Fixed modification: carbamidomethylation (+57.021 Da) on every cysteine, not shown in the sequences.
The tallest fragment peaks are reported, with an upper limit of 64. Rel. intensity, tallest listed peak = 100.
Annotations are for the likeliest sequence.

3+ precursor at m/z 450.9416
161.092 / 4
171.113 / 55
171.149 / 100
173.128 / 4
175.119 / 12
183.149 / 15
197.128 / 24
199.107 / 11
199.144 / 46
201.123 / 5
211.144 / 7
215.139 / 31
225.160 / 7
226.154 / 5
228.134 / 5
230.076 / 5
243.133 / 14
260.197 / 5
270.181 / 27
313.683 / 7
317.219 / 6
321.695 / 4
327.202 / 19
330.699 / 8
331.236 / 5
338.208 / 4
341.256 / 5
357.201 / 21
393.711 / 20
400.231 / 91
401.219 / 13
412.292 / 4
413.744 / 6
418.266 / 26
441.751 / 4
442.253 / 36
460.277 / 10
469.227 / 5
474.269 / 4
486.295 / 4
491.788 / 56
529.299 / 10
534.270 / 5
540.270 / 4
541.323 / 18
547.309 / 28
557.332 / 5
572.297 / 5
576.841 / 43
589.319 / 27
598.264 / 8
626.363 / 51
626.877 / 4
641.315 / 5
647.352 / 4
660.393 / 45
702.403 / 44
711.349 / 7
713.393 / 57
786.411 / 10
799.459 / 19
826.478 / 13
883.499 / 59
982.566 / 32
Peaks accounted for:
175.119,y1
401.219,y3
626.363,y5
313.683,y5^2+
713.393,y6
357.201,y6^2+
826.478,y7
413.744,y7^2+
883.499,y8
442.253,y8^2+
982.566,y9
491.788,y9^2+
541.323,y10^2+
576.841,y11^2+
199.144,b2
270.181,b3
171.149,a2
171.113,internal VA
173.128,internal IS-CO
201.123,internal IS
226.154,internal PK
327.202,internal AVVG
Sequence: VVAVVGISPKPER, probability 0.99
PTMs: none | Theoretical neutral mass: 1349.8031 Da | Precursor mass error: -0.1 ppm | Share of listed intensity explained: 55% | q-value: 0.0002 | Protein match: CoA-binding domain-containing protein (aq_1869, O67717) | Neutral mass: 1349.803 Da

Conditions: Sample origin: Aquifex aeolicus. Experimental condition: strain: VF5; material: cells; medium: SME mineral medium with thiosulfate under H2/CO2; time: late exponential phase; extract: total protein extract (5% SDS), S-Trap digestion. The proteins underwent trypsin digestion. For these measurements the instrument was Q Exactive and fragmentation was done by HCD.